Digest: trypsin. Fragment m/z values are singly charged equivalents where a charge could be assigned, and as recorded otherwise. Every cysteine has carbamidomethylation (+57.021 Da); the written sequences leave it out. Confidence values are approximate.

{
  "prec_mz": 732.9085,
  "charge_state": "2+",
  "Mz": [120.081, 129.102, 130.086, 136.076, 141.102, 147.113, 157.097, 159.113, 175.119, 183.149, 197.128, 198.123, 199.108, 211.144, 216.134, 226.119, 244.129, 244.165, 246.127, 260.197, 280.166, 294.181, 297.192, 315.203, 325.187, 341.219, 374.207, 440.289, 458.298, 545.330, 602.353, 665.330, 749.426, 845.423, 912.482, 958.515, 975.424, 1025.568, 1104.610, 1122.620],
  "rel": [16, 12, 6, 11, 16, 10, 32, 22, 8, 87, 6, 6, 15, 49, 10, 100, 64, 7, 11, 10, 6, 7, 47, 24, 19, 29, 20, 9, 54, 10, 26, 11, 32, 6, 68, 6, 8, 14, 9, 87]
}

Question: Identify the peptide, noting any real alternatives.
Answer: VGSVPIYFGSPTIK (prob. 99%)

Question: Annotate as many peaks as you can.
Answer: 120.081: imm(F); 129.102: a2; 130.086: y1-17; 136.076: imm(Y); 147.113: y1; 157.097: b2; 183.149: internal PI-28; 197.128: internal VP; 199.108: internal PT; 211.144: internal PI; 216.134: a3; 226.119: b3-18; 244.129: b3; 260.197: y2; 325.187: b4-18; 374.207: internal PIY; 440.289: y4-18; 458.298: y4; 545.330: y5; 602.353: y6; 665.330: internal PIYFGS; 749.426: y7; 912.482: y8; 1025.568: y9; 1104.610: y10-18; 1122.620: y10

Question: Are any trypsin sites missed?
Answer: It has none.